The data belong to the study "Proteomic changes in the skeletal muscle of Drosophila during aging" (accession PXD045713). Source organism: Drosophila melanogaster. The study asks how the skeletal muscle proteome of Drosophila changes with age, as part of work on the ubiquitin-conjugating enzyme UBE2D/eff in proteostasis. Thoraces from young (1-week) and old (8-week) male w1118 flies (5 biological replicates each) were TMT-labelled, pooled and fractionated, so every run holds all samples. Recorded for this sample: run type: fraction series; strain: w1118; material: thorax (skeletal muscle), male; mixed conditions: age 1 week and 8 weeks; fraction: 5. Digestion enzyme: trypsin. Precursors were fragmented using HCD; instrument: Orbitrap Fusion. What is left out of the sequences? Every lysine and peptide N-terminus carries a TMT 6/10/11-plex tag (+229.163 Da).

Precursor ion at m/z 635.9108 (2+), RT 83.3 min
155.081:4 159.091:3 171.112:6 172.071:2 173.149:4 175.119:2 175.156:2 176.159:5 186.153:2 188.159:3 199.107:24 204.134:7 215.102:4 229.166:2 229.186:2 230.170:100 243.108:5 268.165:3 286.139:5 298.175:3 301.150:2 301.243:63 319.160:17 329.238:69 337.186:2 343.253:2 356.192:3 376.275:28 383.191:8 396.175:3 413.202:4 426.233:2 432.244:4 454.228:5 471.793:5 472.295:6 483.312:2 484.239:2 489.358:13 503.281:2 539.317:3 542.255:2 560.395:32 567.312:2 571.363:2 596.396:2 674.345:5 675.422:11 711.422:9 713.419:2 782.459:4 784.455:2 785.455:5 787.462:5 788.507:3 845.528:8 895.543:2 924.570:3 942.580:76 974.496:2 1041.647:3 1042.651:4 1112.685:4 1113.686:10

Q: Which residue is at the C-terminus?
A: It is lysine (K).

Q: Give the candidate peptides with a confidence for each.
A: VPGLDALK
Probability: 0.99

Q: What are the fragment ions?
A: intact tag (230.17) | y7 (942.58) | b1 (329.24) | a1 (301.24) | y3 (560.40) | y1 (376.28) | y2 (489.36) | y4 (675.42) | b5 (711.42) | y6 (845.53) | internal PGLD (383.19) | internal GL (171.11) | y7++ 13C (472.30) | internal PGLDA (454.23) | y7++ (471.79) | internal GLD (286.14) | internal PG (155.08) | b6 (782.46) | y5 (788.51) | internal PGL (268.17) | y7-H2O (924.57) | internal PGLDAL (567.31) | b7 (895.54) | b3 (483.31) | b4 (596.40)

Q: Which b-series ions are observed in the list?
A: b1, b3, b4, b5, b6 and b7.

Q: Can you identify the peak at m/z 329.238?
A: m/z 329.238 is b1: the first residue (V), charge 1+.